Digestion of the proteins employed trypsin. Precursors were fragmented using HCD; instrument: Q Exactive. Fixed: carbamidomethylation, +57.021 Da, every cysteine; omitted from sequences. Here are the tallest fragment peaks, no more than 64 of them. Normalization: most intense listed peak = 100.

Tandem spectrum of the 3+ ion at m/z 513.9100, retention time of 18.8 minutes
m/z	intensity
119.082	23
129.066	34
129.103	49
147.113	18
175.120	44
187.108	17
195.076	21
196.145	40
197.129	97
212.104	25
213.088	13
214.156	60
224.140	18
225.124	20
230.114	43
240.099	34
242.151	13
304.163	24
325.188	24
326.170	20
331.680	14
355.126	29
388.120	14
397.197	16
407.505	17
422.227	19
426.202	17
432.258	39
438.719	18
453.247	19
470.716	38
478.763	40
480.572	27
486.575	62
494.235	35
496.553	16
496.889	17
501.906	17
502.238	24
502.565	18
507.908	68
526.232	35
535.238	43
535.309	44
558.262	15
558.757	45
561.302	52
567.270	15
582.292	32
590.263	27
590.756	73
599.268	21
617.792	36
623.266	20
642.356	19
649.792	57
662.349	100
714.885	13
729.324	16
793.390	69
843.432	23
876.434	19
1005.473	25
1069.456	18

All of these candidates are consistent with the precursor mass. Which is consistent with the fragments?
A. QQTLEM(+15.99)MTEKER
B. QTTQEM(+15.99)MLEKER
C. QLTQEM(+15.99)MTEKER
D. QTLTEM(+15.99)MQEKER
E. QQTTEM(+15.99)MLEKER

The answer is C, QLTQEM(+15.99)MTEKER. The b and y ion matches total 11 for A, 5 for B, 13 for C, 6 for D and 4 for E.

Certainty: near certain
Peak annotations:
662.349  y5
590.756  y9-NH3++
793.390  y6
507.908  prec-H2O+++
214.156  a2
649.792  y10++
561.302  y4
175.120  y1
230.114  internal TQ
535.238  y8++
432.258  y3
470.716  y7++
617.792  y10-CH4SO++
526.232  y8-H2O++
582.292  b5-H2O
590.263  y9-H2O++
1005.473  y8-CH4SO
212.104  internal TQ-H2O
304.163  y2
325.188  b3-H2O
599.268  y9++
326.170  b3-NH3
225.124  b2-NH3
453.247  b4-H2O
224.140  b2-H2O
438.719  y7-CH4SO++
729.324  b6-H2O
397.197  y6++
567.270  y9-CH4SO++
331.680  y5++
242.151  b2